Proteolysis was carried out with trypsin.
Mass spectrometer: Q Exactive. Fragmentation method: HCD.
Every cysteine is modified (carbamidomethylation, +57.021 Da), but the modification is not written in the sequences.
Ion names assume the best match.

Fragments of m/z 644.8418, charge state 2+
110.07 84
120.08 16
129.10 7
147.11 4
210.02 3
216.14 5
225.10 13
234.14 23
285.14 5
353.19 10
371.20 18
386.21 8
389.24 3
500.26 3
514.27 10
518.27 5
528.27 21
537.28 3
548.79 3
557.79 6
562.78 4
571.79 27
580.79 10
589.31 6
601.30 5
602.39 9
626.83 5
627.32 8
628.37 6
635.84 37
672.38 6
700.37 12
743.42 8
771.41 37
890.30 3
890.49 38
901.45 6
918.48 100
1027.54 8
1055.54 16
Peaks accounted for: b9 (918.48); immonium H (110.07); a9 (890.49); p-H2O 2+ (635.84); b8 (771.41); b11 2+ (571.79); y2 (234.14); b10 2+ (528.27); y3 (371.20); immonium F (120.08); b10 (1055.54); internal-HS (225.10); b7 (700.37); b3-NH3 (353.19); b8 2+ (386.21); a8 (743.42); a10 (1027.54); y1-H2O (129.10); b9-NH3 (901.45); a7 (672.38); y11-H2O 2+ (557.79); y5 (589.31); y4 (518.27); b6 (601.30); internal-FH (285.14); y2-H2O (216.14); b11-H2O 2+ (562.78); y1 (147.11); y4-H2O (500.26)
Best hit: RVNSSGVAFHSK 99%
Modified residues: none; Precursor mass error: +0.5 ppm; Share of listed intensity explained: 89%